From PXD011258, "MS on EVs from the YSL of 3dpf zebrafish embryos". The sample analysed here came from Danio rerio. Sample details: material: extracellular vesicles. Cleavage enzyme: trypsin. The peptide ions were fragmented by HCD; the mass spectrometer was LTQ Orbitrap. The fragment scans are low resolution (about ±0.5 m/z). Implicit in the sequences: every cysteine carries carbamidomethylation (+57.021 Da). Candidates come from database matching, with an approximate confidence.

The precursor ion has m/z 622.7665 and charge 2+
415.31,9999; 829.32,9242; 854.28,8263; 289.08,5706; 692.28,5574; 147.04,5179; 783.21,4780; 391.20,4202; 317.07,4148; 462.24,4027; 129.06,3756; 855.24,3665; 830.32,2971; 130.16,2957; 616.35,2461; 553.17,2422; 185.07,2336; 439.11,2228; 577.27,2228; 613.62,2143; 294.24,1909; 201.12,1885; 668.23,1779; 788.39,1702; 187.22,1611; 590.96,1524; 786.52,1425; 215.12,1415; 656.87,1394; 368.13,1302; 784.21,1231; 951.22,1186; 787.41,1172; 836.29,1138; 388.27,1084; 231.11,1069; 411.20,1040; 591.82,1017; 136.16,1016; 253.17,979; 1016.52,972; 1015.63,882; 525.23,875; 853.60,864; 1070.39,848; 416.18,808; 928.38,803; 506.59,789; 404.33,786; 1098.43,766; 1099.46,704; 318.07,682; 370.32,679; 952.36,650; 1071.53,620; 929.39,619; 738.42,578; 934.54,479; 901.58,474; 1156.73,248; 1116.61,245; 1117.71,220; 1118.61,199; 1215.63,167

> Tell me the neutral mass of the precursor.
1243.518 Da, obtained as 2 × (m/z − 1.00728).

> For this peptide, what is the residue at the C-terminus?
Lysine [K].

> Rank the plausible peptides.
#1 QTWEENYM[+15.9949]K 95%

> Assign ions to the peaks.
y1-H2O (129.06), imm(Y) (136.16), y1 (147.04), y2 (294.24), a3 (388.27), y6(2+) (415.31), y3-H2O (439.11), precursor-H2O(2+) (613.62), b6 (788.39), y6 (829.32), y6 isotope (830.32), b7-NH3 (934.54), b7 (951.22), b7 isotope (952.36), y7 (1015.63), y8 (1116.61), y8 isotope (1117.71)

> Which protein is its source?
Centrosomal protein of 131 kDa (cep131, U3JAG9), residues 885 to 893.